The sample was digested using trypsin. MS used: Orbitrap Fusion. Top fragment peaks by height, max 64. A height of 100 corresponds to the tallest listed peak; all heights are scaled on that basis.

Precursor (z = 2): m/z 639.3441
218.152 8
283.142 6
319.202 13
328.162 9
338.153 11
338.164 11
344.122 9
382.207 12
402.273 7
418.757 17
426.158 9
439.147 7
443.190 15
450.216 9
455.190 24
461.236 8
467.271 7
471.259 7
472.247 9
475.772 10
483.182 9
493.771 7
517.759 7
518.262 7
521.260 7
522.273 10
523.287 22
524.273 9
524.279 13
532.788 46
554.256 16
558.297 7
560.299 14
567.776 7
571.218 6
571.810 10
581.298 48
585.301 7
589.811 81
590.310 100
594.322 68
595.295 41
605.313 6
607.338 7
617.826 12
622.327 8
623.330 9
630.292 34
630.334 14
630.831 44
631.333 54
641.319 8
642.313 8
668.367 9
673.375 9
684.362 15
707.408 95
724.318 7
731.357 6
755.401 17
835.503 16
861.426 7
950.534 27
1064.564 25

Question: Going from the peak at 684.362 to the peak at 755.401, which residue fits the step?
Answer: The observed gap, 71.039, agrees with the residue mass of alanine (A), 71.037.

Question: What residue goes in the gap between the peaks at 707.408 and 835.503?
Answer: The gap amounts to 128.095; the matching residue is lysine (K) at residue mass 128.095.

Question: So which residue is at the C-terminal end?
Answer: Lysine, K.

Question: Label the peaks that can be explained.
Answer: 218.152 y2 +AK | 319.202 y3 +T | 523.287 y5 +GF | 594.322 y6 +A | 707.408 y7 +L | 835.503 y8 +K | 950.534 y9 +D | 475.772 y9 2+ | 1064.564 y10 +N | 532.788 y10 2+ | 589.811 y11 2+ +N | 328.162 b3 +VNN | 443.190 b4 +D | 684.362 b6 +KL | 755.401 b7 +A | 524.279 y10-NH3 2+ | 581.298 y11-NH3 2+ | 426.158 b4-NH3 | 554.256 b5-NH3 | 630.334 precursor-H2O 2+ | 630.831 precursor-NH3 2+ | 344.122 NND internal | 471.259 NDKL internal | 590.310 y11 2+ isotope | 631.333 precursor-NH3 2+ isotope

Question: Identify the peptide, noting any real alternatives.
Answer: VNNDKLAGFTAK (0.99)

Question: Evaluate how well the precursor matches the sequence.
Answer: Using the theoretical m/z of 639.3461, one obtains an error of -3.1 ppm.

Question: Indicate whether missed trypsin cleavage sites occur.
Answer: 1: after K5.

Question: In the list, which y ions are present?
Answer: y2, y3, y5, y6, y7, y8, y9, y10 and y11.

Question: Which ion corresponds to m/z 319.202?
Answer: The peak at m/z 319.202 comes from y3, that is, the last 3 residues (TAK), charge 1+.